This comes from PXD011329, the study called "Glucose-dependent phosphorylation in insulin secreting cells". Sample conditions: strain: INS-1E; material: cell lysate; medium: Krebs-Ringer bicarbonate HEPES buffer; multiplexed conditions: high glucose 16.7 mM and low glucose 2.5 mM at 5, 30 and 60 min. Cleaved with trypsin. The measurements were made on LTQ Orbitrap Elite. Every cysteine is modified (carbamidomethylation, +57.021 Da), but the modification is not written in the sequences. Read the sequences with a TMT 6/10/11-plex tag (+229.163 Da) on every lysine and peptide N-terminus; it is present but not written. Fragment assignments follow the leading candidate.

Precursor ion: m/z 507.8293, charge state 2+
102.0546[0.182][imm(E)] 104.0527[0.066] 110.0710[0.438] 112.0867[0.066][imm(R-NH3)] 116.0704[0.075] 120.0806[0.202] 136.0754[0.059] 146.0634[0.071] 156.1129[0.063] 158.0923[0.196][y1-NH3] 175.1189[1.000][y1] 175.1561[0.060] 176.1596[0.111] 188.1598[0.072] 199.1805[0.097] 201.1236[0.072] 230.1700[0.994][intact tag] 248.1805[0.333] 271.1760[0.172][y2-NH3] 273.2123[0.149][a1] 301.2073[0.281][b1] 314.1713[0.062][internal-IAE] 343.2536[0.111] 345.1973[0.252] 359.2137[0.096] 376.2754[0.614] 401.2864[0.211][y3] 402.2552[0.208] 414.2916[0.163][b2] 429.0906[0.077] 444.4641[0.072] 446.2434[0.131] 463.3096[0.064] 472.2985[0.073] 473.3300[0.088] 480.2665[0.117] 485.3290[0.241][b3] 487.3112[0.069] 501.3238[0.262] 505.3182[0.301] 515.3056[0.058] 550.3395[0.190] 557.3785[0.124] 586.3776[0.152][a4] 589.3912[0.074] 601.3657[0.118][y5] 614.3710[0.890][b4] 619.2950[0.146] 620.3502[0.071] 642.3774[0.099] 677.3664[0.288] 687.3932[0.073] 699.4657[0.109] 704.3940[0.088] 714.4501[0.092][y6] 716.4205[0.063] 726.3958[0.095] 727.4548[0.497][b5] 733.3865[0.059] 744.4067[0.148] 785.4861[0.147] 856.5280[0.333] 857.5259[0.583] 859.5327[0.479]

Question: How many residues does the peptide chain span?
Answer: 7 residues.

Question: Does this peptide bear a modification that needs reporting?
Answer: Negative.

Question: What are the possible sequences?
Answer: AIAELIR
Chance of being right: 85%
Competing matches: ALAELLR - 15%

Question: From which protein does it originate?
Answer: Coiled-coil domain containing 12 (Ccdc12, A0ABK0LVA5), residues 168 to 174; the same sequence is also encoded elsewhere (other genes: 1).

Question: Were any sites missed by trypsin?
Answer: Zero missed sites.

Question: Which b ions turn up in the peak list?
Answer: b1, b2, b3, b4 and b5.